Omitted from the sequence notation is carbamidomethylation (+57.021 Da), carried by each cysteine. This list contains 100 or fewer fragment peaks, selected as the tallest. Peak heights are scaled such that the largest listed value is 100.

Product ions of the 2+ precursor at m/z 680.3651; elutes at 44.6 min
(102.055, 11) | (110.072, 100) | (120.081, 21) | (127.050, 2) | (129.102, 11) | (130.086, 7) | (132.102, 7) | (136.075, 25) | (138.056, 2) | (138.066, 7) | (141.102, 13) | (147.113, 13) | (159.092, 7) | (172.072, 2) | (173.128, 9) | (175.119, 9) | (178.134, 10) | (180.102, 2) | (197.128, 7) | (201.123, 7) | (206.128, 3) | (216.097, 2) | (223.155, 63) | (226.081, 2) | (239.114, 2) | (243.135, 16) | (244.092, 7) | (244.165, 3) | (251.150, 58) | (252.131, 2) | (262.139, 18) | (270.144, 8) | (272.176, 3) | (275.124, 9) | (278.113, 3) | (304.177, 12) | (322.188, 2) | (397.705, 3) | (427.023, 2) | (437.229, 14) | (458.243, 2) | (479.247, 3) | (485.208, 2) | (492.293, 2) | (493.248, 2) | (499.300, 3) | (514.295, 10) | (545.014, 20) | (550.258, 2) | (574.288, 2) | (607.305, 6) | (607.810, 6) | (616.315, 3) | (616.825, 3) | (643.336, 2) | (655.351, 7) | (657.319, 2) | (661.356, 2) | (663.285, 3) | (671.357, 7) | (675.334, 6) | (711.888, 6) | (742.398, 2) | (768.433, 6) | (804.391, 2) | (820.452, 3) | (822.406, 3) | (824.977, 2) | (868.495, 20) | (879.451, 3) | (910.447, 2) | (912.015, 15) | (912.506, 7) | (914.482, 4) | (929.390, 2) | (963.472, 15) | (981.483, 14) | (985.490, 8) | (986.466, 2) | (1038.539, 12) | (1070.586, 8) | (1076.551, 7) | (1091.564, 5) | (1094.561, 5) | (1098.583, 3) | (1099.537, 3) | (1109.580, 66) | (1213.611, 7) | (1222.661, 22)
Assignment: HLAGLGLTEAIDK with a sodium ion in place of a proton (+21.982 Da) (unlocalised)
Probability correct: 90%
Explained peaks:
ion	m/z
imm H	110.072
y1-18	129.102
y1-17	130.086
y1	147.113
a2	223.155
b2	251.150
y2	262.139
b3-18	304.177
b3	322.188
y7-17^2	397.705
b5	492.293
b12^2	607.305
b12^2 M+1	607.810
parent-18^2	671.357
b9	914.482
b10	985.490
y10	1038.539
y11-18	1091.564
b11	1098.583
y11	1109.580
b12	1213.611
y12	1222.661

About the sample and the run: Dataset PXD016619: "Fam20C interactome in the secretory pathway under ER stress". Sample from Homo sapiens. Recorded for this sample: strain: HepG2; material: cells; genotype: FLAG-tagged Fam20C overexpression; extract: anti-FLAG immunoprecipitation, in-gel digest. Proteolytic enzyme: trypsin. Fragment spectra were generated by HCD and measured on Q Exactive.